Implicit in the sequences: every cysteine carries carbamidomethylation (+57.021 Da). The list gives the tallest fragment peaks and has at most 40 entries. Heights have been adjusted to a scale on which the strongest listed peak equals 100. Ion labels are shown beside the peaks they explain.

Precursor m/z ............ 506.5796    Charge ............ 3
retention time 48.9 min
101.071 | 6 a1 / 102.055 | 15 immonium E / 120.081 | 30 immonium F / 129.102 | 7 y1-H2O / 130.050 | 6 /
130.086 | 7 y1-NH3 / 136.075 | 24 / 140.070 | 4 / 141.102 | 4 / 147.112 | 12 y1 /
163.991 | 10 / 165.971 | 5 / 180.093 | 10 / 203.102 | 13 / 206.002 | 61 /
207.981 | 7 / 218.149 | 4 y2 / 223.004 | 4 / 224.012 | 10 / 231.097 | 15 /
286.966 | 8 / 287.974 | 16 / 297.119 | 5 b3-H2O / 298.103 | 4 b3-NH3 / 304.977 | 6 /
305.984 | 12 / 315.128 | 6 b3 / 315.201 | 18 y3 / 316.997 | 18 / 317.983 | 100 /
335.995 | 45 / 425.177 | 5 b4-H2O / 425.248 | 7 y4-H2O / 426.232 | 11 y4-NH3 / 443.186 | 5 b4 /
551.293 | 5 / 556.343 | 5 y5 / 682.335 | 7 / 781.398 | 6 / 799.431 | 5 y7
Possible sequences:
#1 QGEQFENEIQPAK: secure
PTMs: none
Error: +0.8 ppm
Share of listed intensity explained: 28%
Bonds covered: 7 of 12
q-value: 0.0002
Protein: Adenylate kinase isoenzyme 1 (Bm14014, A0A0H5S4P3)
Location: 113-125
Organism: Brugia malayi
Observed mass: 1516.717 Da

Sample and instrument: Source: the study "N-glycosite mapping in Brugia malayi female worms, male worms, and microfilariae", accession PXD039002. The sample is from Brugia malayi. Recorded for this sample: material: whole worms; time: adult female; treatment: PNGase F deglycosylation in 18O water; extract: total tryptic peptides (no enrichment). Peptides were produced with trypsin as the protease. Recorded with HCD fragmentation (instrument: Q Exactive).